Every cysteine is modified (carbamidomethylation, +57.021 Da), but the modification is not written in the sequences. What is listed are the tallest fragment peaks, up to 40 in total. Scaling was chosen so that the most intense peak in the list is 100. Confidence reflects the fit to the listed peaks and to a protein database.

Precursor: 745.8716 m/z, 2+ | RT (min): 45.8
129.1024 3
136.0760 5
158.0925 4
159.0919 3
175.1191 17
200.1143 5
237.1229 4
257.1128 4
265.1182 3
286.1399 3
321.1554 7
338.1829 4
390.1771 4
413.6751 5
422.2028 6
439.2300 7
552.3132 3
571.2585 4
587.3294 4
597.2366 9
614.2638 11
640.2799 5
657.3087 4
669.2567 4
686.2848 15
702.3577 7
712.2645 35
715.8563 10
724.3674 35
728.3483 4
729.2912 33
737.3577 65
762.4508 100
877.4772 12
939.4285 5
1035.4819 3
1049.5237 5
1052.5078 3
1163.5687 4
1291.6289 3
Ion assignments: 136.0760 is Imm-Y, 158.0925 is y_1-NH3, 175.1191 is y_1, 200.1143 is b_1, 237.1229 is int(TY-CO), 265.1182 is int(TY), 321.1554 is y_2-NH3, 338.1829 is y_2, 413.6751 is b_7++, 422.2028 is y_3-NH3, 439.2300 is y_3, 552.3132 is y_4, 597.2366 is b_5-NH3, 614.2638 is b_5, 712.2645 is b_6-NH3, 729.2912 is b_6, 737.3577 is p-NH3++, 762.4508 is y_6, 877.4772 is y_7, 939.4285 is b_8, 1035.4819 is b_9-NH3, 1049.5237 is y_9, 1052.5078 is b_9, 1163.5687 is y_10, 1291.6289 is y_11
Candidate peptides:
* [Carbamyl]-RQNGDDPLLTYR - near certain, 99%
Matched intensity: 76% | Organism: Homo sapiens | Observed mass: 1489.729 Da | Order taken from the database: G4-D5

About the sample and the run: Sample origin: Homo sapiens. Sample conditions: clinical group: histologically normal; time: adult; material: CD4+ T cells; extract: basic reversed-phase peptide fractionation; method: basic reversed-phase fractionation, LTQ Orbitrap Elite; fraction: 19. Proteins were digested with trypsin. The fragmentation method was HCD.